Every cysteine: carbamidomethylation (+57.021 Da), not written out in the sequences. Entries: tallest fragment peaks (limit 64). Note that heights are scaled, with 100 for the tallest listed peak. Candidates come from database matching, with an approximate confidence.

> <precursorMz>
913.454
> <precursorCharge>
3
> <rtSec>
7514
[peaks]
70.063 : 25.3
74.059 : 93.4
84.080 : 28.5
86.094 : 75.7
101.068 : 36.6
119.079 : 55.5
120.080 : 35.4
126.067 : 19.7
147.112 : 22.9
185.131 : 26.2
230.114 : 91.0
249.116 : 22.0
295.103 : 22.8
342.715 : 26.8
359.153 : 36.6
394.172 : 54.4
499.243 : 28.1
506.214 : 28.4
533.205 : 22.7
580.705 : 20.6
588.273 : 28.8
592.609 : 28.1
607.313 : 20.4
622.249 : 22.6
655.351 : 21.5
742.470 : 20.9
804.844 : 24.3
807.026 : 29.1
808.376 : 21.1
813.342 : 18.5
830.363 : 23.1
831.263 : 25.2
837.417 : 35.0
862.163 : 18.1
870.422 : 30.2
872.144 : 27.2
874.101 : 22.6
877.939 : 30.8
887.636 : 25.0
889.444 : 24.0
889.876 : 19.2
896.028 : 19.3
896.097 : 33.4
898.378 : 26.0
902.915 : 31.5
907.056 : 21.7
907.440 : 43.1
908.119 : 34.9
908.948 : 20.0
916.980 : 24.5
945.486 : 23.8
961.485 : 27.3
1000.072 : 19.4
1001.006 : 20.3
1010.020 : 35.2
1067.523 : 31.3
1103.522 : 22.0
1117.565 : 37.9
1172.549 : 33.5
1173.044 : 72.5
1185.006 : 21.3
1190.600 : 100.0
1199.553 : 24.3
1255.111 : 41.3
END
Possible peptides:
* TQEFVDELDDKLDEIVNKLESMK	90%
Modified residues: none
Calculated monoisotopic mass: 2737.3368 Da
Cleavages seen: 8 of 22
Species: Haloferax mediterranei
Precursor neutral mass: 2737.340 Da
Identified fragments:
y1 2+: 74.06
Imm-K-NH3: 84.08
Imm-L/I: 86.09
Imm-F: 120.08
y1: 147.11
b2: 230.11
b3: 359.15
b4: 506.21
b5-NH3: 588.27
y5: 607.31
b14-H2O 2+: 830.36
p-H2O 3+: 907.44
y16 2+: 945.49
y17-H2O 2+: 1001.01
y17 2+: 1010.02
y18 2+: 1067.52
y20 2+: 1190.60
y21 2+: 1255.11

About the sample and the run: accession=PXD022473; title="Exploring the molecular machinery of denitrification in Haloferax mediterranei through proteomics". organism=Haloferax mediterranei ATCC 33500. Sample details: strain: R-4 (ATCC 33500); material: membrane fraction (detergent micelles); genotype: wild type; treatment: anaerobic with 50 mM nitrate (denitrifying); time: 6 days anaerobic incubation; medium: 20% salt water with 0.5% yeast extract; extract: Triton X-100 solubilised membrane proteins; method: reversed-phase peptide LC, positive ESI QTOF, Auto MS/MS. Cleavage enzyme: trypsin. Fragmentation was carried out by CID.